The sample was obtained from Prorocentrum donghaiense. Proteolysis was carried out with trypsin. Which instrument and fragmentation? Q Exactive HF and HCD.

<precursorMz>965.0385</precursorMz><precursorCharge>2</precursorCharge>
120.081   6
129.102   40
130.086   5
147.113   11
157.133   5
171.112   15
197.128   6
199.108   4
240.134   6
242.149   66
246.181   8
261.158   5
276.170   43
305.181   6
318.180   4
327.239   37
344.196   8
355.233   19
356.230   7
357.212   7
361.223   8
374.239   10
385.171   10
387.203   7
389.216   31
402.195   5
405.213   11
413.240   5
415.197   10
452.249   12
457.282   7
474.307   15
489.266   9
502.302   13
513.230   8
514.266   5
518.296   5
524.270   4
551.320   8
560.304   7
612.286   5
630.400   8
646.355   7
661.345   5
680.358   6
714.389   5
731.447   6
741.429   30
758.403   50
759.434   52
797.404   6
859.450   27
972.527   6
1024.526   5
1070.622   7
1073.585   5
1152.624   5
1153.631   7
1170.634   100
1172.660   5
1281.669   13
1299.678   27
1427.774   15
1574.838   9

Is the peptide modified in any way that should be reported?
No, none to report.

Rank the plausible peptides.
1. LGAIFKEPTITPTADQVK - very high, 99%

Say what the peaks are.
m/z 147.11: y1 +K
m/z 246.18: y2 +V
m/z 374.24: y3 +Q
m/z 489.27: y4 +D
m/z 560.30: y5 +A
m/z 661.35: y6 +T
m/z 758.40: y7 +P
m/z 859.45: y8 +T
m/z 972.53: y9 +I
m/z 1073.59: y10 +T
m/z 1170.63: y11 +P
m/z 1299.68: y12 +E
m/z 1427.77: y13 +K
m/z 714.39: y13^2
m/z 1574.84: y14 +F
m/z 171.11: b2 +LG
m/z 242.15: b3 +A
m/z 355.23: b4 +I
m/z 502.30: b5 +F
m/z 630.40: b6 +K
m/z 759.43: b7 +E
m/z 1070.62: b10 +PTI
m/z 129.10: y1-H2O
m/z 130.09: y1-NH3
m/z 356.23: y3-H2O
m/z 357.21: y3-NH3
m/z 1152.62: y11-H2O
m/z 1281.67: y12-H2O
m/z 741.43: b7-H2O
m/z 327.24: a4
m/z 474.31: a5
m/z 731.45: a7
m/z 199.11: int. PT
m/z 261.16: int. IF
m/z 276.17: int. FK
m/z 385.17: int. PTAD
m/z 387.20: int. FKE-H2O
m/z 389.22: int. GAIF
m/z 405.21: int. FKE
m/z 413.24: int. PTIT
m/z 513.23: int. PTADQ
m/z 518.30: int. IFKE
m/z 120.08: immonium F
m/z 1153.63: y11-H2O isotope